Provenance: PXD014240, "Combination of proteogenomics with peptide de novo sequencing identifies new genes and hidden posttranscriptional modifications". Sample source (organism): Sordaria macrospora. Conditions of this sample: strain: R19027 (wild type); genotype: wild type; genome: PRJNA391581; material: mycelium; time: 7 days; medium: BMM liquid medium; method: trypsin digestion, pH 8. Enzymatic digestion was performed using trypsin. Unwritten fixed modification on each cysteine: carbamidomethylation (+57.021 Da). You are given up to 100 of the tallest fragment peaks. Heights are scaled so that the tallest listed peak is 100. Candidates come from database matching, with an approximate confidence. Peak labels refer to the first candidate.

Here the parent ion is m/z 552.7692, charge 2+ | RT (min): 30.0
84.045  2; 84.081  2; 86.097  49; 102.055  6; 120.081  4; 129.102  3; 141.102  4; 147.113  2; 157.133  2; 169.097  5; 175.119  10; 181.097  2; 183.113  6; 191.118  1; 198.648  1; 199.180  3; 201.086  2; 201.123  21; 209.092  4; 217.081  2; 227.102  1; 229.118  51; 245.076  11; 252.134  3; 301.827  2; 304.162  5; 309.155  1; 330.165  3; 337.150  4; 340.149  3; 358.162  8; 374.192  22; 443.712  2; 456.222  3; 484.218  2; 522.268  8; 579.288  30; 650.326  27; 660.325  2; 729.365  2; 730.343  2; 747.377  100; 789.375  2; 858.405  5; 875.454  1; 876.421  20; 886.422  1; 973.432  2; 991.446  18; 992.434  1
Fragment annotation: {"175.12": "y1", "304.16": "y2", "522.27": "y4", "579.29": "y5", "650.33": "y6", "747.38": "y7", "374.19": "y7++", "876.42": "y8", "991.45": "y9", "229.12": "b2", "358.16": "b3", "730.34": "b7", "729.37": "y7-H2O", "858.41": "y8-H2O", "973.43": "y9-H2O", "340.15": "b3-H2O", "201.12": "a2", "330.17": "a3", "141.10": "int(PA-CO)", "169.10": "int(PA)", "201.09": "int(AE)", "209.09": "int(EP-H2O)", "217.08": "int(DE-CO)", "227.10": "int(EP)", "245.08": "int(DE)", "84.05": "imm(E-H2O)", "86.10": "imm(L/I)", "102.06": "imm(E)", "120.08": "imm(F)"}
Match: IDEPAGFAER (0.99)
Modified residues: none
Matched intensity: 90%
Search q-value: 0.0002
Protein: Histidine kinase/HSP90-like ATPase domain-containing protein (SMACR_04445, A0A8S8ZWW4)
Species: Sordaria macrospora
Order not shown by the fragments: none